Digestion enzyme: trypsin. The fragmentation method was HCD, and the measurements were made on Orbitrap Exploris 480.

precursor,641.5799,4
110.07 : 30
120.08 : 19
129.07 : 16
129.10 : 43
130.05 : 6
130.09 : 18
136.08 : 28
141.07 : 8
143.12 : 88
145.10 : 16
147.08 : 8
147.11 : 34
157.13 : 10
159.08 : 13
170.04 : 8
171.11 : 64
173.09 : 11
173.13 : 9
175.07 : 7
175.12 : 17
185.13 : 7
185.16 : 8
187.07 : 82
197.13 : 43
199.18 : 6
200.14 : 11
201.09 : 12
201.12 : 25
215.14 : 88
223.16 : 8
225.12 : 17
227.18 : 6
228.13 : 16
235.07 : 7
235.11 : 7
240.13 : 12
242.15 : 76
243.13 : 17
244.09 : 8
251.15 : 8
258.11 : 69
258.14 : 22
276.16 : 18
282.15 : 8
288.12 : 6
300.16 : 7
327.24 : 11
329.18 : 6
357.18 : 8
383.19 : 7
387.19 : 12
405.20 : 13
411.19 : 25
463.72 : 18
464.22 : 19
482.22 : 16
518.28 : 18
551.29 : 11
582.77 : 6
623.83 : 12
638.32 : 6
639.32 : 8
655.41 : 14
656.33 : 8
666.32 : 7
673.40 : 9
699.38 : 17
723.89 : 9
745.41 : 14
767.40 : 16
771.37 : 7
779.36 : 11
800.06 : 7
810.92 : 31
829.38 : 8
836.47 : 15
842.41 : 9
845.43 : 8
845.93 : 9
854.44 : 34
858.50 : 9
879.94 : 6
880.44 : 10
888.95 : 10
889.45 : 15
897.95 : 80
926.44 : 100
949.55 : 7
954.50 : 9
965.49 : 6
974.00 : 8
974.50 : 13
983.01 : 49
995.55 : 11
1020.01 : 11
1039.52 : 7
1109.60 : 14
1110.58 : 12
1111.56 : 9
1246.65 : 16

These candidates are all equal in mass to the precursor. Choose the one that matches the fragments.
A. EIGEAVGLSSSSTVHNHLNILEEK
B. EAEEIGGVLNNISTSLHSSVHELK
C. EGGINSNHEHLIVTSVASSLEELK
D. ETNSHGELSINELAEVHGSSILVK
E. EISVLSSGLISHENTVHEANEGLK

Candidate A.

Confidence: 0.99
Fragment assignments: y1 = 147.11 | y2 = 276.16 | y3 = 405.20 | y4 = 518.28 | y6 = 745.41 | y7 = 858.50 | y8 = 995.55 | y9 = 1109.60 | y10 = 1246.65 | y10++ = 623.83 | y12++ = 723.89 | y13++ = 767.40 | y14++ = 810.92 | y15++ = 854.44 | y16++ = 897.95 | y17++ = 954.50 | y18++ = 983.01 | b2 = 243.13 | b3 = 300.16 | b7 = 656.33 | y1-H2O = 129.10 | y1-NH3 = 130.09 | y2-H2O = 258.14 | y3-H2O = 387.19 | y15-H2O++ = 845.43 | y15-NH3++ = 845.93 | y16-H2O++ = 888.95 | y16-NH3++ = 889.45 | y18-H2O++ = 974.00 | y18-NH3++ = 974.50 | b2-H2O = 225.12 | b3-H2O = 282.15 | b4-H2O = 411.19 | b5-H2O = 482.22 | b7-H2O = 638.32 | a2 = 215.14 | internal AVG = 228.13 | internal GEA = 258.11 | internal GEAV = 357.18 | immonium H = 110.07
Further peaks fit a co-eluting peptide: VAALPYDVYNR/2 at m/z 640.84, with b2 = 171.11 | y1 = 175.12 | b3 = 242.15 | y4 = 551.29 | y5 = 666.32 | y6 = 829.38 | y7 = 926.44 | y8 = 1039.52